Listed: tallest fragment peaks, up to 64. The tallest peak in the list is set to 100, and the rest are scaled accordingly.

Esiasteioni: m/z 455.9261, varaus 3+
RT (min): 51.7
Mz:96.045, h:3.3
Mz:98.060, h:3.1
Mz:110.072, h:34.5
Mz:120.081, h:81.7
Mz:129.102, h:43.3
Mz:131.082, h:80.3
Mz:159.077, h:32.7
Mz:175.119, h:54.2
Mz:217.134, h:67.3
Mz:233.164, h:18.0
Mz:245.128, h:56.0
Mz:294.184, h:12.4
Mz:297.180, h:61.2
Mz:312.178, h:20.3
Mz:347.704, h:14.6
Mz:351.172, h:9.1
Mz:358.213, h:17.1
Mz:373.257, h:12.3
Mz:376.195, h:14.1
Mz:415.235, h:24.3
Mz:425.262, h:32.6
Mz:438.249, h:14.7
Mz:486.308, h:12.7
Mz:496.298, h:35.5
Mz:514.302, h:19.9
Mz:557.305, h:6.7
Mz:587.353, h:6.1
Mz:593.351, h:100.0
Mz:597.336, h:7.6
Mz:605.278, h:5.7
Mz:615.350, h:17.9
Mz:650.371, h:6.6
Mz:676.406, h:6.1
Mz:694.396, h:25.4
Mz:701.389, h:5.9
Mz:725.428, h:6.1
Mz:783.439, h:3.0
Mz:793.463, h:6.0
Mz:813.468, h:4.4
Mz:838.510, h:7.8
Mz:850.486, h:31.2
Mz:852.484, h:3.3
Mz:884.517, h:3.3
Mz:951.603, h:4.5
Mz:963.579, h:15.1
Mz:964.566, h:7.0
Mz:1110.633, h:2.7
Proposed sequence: SAPFLGVTPAIHR
Estimated confidence: confident, 99%
Molecular formula: C63H100N18O16 | Precursor mass error: +0.0 ppm | Bond coverage: 11 of 12 | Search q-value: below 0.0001 | Protein: Nuclear receptor-interacting protein 1 (Nrip1, Q8CBD1) | Residues: 779-791 | Organism: Mus musculus
Assignments: imm. H 110.072; imm. F 120.081; a2 131.082; b2 159.077; y1 175.119; int PF-CO 217.134; int PF 245.128; y5^2 297.180; y2 312.178; y6^2 347.704; int PFL 358.213; int PFLG 415.235; y3 425.262; y4 496.298; int PFLGV 514.302; y5 593.351; int PFLGVT 615.350; y6 694.396; y7 793.463; y8 850.486; y9 963.579; y10 1110.633

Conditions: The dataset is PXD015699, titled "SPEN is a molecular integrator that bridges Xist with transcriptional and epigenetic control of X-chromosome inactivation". Source species: Mus musculus. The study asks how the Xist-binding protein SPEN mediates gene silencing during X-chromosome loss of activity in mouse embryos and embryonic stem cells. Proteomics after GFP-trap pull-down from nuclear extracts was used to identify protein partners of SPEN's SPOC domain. Recorded for this sample: material: nuclear extract; extract: GFP-trap immunoprecipitate. Digestion of the proteins employed trypsin. Acquisition: HCD on Q Exactive HF-X.